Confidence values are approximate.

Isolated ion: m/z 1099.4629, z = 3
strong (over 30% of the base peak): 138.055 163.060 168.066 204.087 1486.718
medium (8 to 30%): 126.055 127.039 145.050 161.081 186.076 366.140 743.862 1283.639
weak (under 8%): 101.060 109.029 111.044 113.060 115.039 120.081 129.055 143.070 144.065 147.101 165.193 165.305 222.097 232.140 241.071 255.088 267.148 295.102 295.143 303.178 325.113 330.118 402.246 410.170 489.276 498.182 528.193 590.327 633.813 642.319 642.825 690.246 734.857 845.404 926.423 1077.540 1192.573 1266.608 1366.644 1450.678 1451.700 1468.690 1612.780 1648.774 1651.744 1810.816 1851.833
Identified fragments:
F immonium	120.081
HexNAc fragment oxonium	138.055
HexNAc fragment oxonium	144.065
HexNAc-2H2O oxonium	168.066
HexNAc-H2O oxonium	186.076
HexNAc oxonium	204.087
y2	232.140
a2	267.148
b2	295.143
y3	303.178
HexHexNAc oxonium	366.140
y4	402.246
b3	410.170
y5	489.276
Hex2HexNAc oxonium	528.193
y6	590.327
Y0 2+	642.319
Y0 2+ M+1	642.825
Y1 2+	743.862
Y2 2+	845.404
Y3 2+	926.423
Y0	1283.639
Y1	1486.718
Y3	1851.833
Sequences that fit:
#1 FFDGLNTSVAGR, glycosylated (about 2013 Da of glycan, composition uncertain): 0.90
Observed mass: 3295.367 Da

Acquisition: Biological source: Chlamydomonas reinhardtii. Conditions of this sample: strain: 21gr (CC-1690, mt+); genotype: wild type; material: cilia. The protease here was trypsin. How were the spectra acquired? On Q Exactive HF, using HCD.